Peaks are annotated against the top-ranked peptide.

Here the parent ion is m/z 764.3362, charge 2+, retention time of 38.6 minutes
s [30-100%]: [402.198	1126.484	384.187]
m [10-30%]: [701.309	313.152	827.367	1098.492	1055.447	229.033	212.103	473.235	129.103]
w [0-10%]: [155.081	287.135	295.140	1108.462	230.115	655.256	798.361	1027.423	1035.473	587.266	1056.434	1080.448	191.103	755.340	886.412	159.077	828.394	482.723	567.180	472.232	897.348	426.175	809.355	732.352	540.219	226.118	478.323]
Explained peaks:
y2 +TA: 191.103
y5 +PGG: 402.198
y6 +A: 473.235
y9 +PPC[Carbamidomethyl]: 827.367
y12 +DGG: 1056.434
b4: 472.232
b5 +D: 587.266
b7 +GG: 701.309
b8 +P: 798.361
b10 +PC[Carbamidomethyl]: 1055.447
b11 +A: 1126.484
y3-H2O: 230.115
y4-H2O: 287.135
y5-H2O: 384.187
y9-H2O: 809.355
b2-H2O: 226.118
b11-H2O: 1108.462
a11: 1098.492
precursor-H2O(2+): 755.340
GP internal: 155.081
GT internal: 159.077
GGP internal: 212.103
PGGT internal: 313.152
PC[Carbamidomethyl]APGG internal: 540.219
Top candidate: KDEVDGGPPC[Carbamidomethyl]APGGTA (prob. 90%)
Molecular formula: C62H98N18O25S
Explained intensity: 80%
Cleavages seen: 7 of 15
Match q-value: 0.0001
Stretches of unproven order: K1-V4, P9-C10, P12-G14, T15-A16

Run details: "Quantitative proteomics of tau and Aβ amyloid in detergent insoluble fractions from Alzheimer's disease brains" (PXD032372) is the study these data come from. Species sampled: Homo sapiens. Sample details: material: frontal cortex; clinical group: Alzheimer's disease. For digestion, Lys-N was used. The instrument in this experiment was Orbitrap Eclipse; ions were fragmented by HCD.